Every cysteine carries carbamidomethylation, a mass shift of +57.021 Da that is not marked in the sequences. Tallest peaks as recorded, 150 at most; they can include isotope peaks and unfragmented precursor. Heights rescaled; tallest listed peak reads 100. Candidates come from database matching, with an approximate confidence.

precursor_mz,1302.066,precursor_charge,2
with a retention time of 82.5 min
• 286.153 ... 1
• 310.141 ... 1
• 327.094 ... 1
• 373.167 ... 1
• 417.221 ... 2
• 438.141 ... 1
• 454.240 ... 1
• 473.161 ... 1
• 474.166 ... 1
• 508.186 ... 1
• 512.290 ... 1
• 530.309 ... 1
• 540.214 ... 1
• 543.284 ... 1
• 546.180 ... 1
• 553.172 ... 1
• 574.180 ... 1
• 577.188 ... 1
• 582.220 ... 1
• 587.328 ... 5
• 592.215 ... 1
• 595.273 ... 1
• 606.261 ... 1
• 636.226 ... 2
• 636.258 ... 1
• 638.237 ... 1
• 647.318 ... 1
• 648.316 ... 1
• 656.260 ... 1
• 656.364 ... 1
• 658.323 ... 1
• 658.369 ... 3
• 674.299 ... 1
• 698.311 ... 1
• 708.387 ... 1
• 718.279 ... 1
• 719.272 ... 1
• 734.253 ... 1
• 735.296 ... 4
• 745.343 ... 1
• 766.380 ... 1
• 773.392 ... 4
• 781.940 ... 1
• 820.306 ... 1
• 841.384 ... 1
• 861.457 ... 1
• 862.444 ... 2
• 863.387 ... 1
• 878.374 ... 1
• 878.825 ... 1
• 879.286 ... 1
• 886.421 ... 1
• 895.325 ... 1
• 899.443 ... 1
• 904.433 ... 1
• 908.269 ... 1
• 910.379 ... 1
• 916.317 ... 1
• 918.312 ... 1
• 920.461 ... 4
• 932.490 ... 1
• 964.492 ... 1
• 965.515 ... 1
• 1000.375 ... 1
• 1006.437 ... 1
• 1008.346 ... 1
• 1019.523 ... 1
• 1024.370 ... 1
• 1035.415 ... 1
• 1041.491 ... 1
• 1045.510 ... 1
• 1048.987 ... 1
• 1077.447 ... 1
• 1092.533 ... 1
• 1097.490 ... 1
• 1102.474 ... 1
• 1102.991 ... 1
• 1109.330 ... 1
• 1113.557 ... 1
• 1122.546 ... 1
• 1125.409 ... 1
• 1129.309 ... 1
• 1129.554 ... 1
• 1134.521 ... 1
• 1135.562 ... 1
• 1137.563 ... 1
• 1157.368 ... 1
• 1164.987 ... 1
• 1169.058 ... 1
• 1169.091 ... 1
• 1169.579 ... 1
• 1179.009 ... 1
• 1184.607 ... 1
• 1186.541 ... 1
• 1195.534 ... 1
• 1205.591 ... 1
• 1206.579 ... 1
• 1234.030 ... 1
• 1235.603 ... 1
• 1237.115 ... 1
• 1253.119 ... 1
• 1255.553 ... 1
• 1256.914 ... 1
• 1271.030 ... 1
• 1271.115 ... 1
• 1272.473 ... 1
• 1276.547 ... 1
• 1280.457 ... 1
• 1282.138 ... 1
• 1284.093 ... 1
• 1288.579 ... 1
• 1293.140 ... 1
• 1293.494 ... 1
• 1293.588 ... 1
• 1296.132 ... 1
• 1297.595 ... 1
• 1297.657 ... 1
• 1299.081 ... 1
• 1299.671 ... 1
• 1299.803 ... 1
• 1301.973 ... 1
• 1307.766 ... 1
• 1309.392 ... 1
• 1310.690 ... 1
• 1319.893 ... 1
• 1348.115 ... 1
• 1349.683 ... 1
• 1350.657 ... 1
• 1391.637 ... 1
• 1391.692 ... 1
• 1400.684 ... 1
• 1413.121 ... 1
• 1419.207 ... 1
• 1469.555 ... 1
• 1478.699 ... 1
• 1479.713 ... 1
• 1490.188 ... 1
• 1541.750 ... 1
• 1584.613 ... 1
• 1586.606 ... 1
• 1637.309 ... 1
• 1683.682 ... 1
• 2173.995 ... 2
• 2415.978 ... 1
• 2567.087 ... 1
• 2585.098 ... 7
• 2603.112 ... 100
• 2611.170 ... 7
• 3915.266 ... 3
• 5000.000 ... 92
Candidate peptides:
#1 YNDNEVCETSWADVFDAGIGGQR (90%)
Calculated mass: 2602.1030 Da
Explained intensity: 43%
Backbone bonds with an ion: 14 of 22
Precursor neutral mass: 2602.117 Da
Residues the ladder does not order: Y1-E5, S10-W11, G20-R23
Peaks accounted for: y2-NH3 at 286.153, y4 at 417.221, y5 at 530.309, y6 at 587.328, b5 at 636.226, y7 at 658.369, b6 at 735.296, y8 at 773.392, b7 at 895.325, y9 at 920.461, y10 at 1019.523, b8 at 1024.370, y20-NH3++ at 1097.490, b9 at 1125.409, y12 at 1205.591, b12 at 1469.555, y14 at 1478.699, y14 isotope at 1479.713, p at 2603.112

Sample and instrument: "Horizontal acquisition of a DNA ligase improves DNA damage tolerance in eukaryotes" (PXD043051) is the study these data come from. organism=Adineta vaga. Sample details: material: whole animal soluble protein extract. Enzyme used for proteolysis: trypsin. Instrument | timsTOF Pro.